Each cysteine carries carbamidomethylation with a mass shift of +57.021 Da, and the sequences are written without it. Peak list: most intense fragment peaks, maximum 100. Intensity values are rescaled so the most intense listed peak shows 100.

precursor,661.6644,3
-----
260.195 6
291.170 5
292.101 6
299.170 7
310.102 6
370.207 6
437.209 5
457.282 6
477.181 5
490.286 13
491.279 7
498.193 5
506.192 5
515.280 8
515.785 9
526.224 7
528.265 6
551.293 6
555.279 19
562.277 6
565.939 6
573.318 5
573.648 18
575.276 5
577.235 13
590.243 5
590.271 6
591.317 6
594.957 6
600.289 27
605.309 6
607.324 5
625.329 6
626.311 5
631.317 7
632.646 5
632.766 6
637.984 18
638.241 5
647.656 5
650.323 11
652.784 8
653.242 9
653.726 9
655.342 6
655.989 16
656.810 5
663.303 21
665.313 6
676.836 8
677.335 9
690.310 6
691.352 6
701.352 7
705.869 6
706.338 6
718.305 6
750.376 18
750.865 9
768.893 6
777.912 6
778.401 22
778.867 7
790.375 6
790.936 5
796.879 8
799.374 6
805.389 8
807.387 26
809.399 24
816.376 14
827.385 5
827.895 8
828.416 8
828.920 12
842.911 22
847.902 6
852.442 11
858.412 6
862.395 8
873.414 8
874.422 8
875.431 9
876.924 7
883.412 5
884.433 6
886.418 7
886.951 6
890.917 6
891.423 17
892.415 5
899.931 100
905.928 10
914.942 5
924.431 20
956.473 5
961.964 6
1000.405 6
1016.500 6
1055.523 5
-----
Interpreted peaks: {"y2": 260.195, "y4": 490.286, "y5": 605.309, "y7": 809.399, "y8": 924.431, "y10++": 555.279, "y12++": 676.836, "y13++": 750.376, "y14++": 807.387, "y15++": 842.911, "y15+++": 562.277, "y16++": 899.931, "y16+++": 600.289, "y17++": 956.473, "y17+++": 637.984, "b3": 299.170, "b4": 370.207, "b6": 631.317, "b16++": 862.395, "y16-H2O++": 890.917, "y16-NH3++": 891.423, "p-NH3+++": 655.989, "y12++ 13C": 677.335}
ID: AINANFKDGKN[+0.9840]GFDTEIK
Certainty: near certain, 99%
Next best: none found
PTMs: deamidation on N11
Explained intensity: 41%
Bonds covered: 12 of 17
Neutral mass: 1981.971 Da
Order not fixed by the main ion series: K7-D8, G9-K10, G12-F13, T15-E16, I17-K18

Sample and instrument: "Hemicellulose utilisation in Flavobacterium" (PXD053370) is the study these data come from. The sample was taken from Flavobacterium sp. F52. Experimental condition: strain: DSM2064 (UW101); material: whole cells; medium: minimal A medium with glucose. The proteins were cleaved with trypsin. The instrument used was Orbitrap Fusion.